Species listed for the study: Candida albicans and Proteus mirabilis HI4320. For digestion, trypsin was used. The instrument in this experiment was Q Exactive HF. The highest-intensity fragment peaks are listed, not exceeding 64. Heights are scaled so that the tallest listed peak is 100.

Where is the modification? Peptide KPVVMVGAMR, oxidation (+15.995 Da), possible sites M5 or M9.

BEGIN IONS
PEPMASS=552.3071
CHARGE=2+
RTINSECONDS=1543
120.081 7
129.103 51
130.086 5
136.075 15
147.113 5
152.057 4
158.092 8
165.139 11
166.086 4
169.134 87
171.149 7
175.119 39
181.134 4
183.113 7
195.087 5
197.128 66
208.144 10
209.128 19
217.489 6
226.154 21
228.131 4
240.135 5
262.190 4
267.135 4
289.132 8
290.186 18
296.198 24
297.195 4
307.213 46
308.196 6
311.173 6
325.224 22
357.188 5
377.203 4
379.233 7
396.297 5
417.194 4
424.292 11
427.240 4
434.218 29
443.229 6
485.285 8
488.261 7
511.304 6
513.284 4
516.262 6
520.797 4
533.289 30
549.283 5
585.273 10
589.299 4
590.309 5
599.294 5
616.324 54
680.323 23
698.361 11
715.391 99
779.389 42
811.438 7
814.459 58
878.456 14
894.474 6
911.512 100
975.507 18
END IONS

y3 at 377.203, y4 at 434.218 and y5 at 533.289 will fit M5 but will not fit M9. Result: site M5, KPVVM(ox)VGAMR.

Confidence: 99%
Peaks accounted for: 158.092 [y1-NH3]; 175.119 [y1]; 208.144 [b2-H2O]; 209.128 [b2-NH3]; 226.154 [b2]; 289.132 [y2-NH3]; 296.198 [internal PVV]; 307.213 [b3-H2O]; 308.196 [b3-NH3]; 325.224 [b3]; 377.203 [y3]; 396.297 [a4]; 417.194 [y4-NH3]; 424.292 [b4]; 434.218 [y4]; 443.229 [internal PVVM(ox)]; 488.261 [y9^2]; 516.262 [y5-NH3]; 533.289 [y5]; 616.324 [y6-CH4SO]; 680.323 [y6]; 715.391 [y7-CH4SO]; 779.389 [y7]; 814.459 [y8-CH4SO]; 878.456 [y8]; 911.512 [y9-CH4SO]; 975.507 [y9]